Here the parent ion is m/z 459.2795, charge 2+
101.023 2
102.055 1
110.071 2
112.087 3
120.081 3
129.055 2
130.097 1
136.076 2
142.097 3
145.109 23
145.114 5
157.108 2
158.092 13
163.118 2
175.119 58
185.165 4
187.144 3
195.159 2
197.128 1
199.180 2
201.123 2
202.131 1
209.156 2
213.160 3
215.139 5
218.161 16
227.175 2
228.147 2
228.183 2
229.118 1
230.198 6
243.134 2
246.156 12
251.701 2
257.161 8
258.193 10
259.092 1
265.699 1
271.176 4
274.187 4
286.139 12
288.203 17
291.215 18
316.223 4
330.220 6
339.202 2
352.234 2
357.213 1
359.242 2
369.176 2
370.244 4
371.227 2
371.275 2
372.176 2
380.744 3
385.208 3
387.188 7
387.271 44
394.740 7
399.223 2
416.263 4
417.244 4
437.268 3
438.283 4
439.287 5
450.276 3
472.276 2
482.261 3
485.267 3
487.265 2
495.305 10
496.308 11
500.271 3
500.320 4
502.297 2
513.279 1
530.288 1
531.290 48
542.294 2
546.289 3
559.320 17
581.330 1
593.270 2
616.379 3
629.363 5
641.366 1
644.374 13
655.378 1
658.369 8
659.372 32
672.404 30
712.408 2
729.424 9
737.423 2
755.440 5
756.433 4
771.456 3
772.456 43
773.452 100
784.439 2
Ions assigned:
175.119	y1
274.187	y2
387.271	y3
502.297	y4
559.320	y5
672.404	y6
246.156	b1
359.242	b2
416.263	b3
531.290	b4
644.374	b5
157.108	y1-H2O
158.092	y1-NH3
257.161	y2-NH3
370.244	y3-NH3
485.267	y4-NH3
542.294	y5-NH3
655.378	y6-NH3
513.279	b4-H2O
218.161	a1
616.379	a5
450.276	prec-H2O++
286.139	internal LGD
385.208	internal GDLV
399.223	internal LGDL
112.087	imm(R-NH3)
145.109	intact tag
Candidates:
1) (+144.10)-TLGDLVR, confident
Modifications: an iTRAQ 4-plex tag on the N-terminus
Calculated monoisotopic mass: 916.5464 Da
Precursor mass error: -2.1 ppm
Matched intensity: 44%
Cleavages seen: 6 of 6
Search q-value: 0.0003
Observed mass: 916.544 Da

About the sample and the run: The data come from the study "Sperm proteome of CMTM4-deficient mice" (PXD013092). Material from Mus musculus was analysed. Sample conditions: material: sperm; itraq mix: Cmtm4 knockout and wild type. enzyme=trypsin. Instrument: Q Exactive.